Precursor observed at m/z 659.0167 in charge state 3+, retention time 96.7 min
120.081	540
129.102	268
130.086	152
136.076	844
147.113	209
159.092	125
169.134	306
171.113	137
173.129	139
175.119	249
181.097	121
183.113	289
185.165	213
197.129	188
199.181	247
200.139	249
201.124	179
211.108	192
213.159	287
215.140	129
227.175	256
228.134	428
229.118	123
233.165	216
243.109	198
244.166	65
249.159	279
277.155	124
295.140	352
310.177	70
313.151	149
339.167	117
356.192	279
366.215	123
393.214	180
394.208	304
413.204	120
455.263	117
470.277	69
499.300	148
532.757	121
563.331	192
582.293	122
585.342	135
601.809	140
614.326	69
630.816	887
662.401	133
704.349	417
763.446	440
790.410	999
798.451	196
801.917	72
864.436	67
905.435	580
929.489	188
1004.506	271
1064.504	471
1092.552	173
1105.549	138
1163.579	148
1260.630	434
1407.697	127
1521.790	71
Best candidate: LNQVIFPVSYNDKFYK (almost certain)
Modified residues: none
Chemical formula: C95H139N21O25
Explained intensity: 42%
Bonds covered: 10 of 15
Residues whose order the peaks leave open: L1-N2, S9-D12, K13-F14
Interpreted peaks: {"147.11": "y1", "310.18": "y2", "585.34": "y4", "1064.50": "y8", "532.76": "y8++", "1163.58": "y9", "582.29": "y9++", "1260.63": "y10", "630.82": "y10++", "1407.70": "y11", "704.35": "y11++", "228.13": "b2", "356.19": "b3", "455.26": "b4", "129.10": "y1-H2O", "130.09": "y1-NH3", "801.92": "y13-NH3++", "211.11": "b2-NH3", "339.17": "b3-NH3", "200.14": "a2", "120.08": "immonium F", "136.08": "immonium Y"}

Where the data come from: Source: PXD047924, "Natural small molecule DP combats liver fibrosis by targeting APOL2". The analysed material came from Homo sapiens. Conditions of this sample: strain: LX-2; material: hepatic stellate cell lysate (in vitro labeling); comparison: 10 µM DP-PT probe versus no-probe control. Cleavage enzyme: trypsin. For these measurements the instrument was Q Exactive and fragmentation was done by HCD.